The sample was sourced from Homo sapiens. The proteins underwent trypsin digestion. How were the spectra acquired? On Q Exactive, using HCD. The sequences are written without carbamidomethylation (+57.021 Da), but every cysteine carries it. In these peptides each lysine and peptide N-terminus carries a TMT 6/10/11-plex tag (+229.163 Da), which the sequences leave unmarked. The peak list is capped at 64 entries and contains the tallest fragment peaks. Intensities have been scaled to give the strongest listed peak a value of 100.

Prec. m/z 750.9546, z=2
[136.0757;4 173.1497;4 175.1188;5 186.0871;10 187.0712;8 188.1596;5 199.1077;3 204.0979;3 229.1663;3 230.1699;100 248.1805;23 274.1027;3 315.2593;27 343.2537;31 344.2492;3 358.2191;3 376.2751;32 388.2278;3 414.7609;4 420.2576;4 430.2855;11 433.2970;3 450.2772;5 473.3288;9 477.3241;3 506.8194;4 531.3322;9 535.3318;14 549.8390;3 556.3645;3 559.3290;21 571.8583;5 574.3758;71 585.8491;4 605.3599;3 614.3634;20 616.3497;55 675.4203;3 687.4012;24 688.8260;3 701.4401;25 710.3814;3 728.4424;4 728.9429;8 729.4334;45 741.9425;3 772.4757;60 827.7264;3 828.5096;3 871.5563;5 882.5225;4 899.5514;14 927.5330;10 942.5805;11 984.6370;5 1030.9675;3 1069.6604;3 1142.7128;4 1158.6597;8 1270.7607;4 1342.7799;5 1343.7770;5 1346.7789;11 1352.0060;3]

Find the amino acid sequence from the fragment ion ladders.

The precursor ion (m/z 750.9546, charge 2+) has a neutral mass of 1499.895 Da.

y series | from C-terminus | start H2O + H+ (19.018):
y1 376.2751: +357.2573 = K(+229.16)
y2 477.3241: +101.0490 = T
y3 574.3758: +97.0517 = P
y4 675.4203: +101.0445 = T
y5 772.4757: +97.0554 = P
y7 942.5805: +170.1048 = a gap (could be A + V, or G + L/I, in either order)
y9 1158.6597: +216.0792 = a gap (could be D + T, or E + S, in either order)
From the last y ion to the intact peptide (MH+): 342.24 = L/I with the terminal +229.16

b ions, from the N-terminus, starting at a proton (1.007):
b1 343.2537: +342.2464 = L/I with the terminal +229.16
b2 430.2855: +87.0318 = S
b3 559.3290: +129.0435 = E
b4 616.3497: +57.0207 = G
b5 729.4334: +113.0837 = L/I
b7 927.5330: +198.0996 = a gap (could be P + T, in either order)
(MH+ - H2O) less the final b ion: 555.36 = a stretch of undetermined residues

matched_peptide = ISEGLPTPTK; calculated_mass = 1499.896 Da. Telling L from I takes more than these masses.

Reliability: 0.99
Interpreted peaks:
  230.1699 whole tag
  574.3758 y3
  772.4757 y5
  616.3497 b4
  729.4334 b5
  376.2751 y1
  343.2537 b1
  315.2593 a1
  701.4401 a5
  559.3290 b3
  430.2855 b2
  942.5805 y7
  927.5330 b7
  531.3322 a3
  187.0712 int EG
  1158.6597 y9
  477.3241 y2
  199.1077 int PT
  556.3645 y3-H2O
  741.9425 parent-H2O++
  675.4203 y4
  274.1027 int SEG